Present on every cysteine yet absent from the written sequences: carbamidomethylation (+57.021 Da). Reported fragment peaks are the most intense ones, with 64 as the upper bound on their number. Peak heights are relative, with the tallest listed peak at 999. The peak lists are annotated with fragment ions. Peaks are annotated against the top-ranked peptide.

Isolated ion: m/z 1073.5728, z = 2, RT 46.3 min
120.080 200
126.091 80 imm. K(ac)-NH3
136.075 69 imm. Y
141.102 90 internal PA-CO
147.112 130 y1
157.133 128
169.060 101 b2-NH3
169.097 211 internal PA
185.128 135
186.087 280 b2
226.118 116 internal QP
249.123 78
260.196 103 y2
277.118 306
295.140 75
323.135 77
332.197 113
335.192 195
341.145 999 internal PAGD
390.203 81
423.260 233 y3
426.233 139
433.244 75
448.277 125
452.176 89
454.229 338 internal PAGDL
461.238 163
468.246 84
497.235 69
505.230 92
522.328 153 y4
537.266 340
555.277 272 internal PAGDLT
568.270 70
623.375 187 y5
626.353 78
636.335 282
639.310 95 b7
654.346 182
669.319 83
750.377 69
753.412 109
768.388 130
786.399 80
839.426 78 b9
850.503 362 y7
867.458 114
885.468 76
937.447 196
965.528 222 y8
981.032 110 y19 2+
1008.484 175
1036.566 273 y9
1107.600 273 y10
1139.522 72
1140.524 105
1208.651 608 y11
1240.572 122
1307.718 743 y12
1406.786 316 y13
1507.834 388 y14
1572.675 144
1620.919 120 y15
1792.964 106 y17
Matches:
- GQPAGDLTVVTAADGK(ac)TVYLK [probable, 90%]
Modified residues: acetylation on K16
Molecular formula: C95H156N24O32
Cleavages seen: 16 of 20
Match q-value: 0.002
Observed mass: 2145.131 Da

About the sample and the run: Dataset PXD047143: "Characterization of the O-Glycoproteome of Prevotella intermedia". Derived from Prevotella intermedia ATCC 25611 = DSM 20706. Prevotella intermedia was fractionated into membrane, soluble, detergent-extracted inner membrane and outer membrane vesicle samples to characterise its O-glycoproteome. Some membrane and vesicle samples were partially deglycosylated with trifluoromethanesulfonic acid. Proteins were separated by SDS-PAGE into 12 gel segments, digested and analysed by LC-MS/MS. Sample conditions: strain: ATCC 25611. Digestion protease: trypsin. Spectra from Orbitrap Fusion Lumos.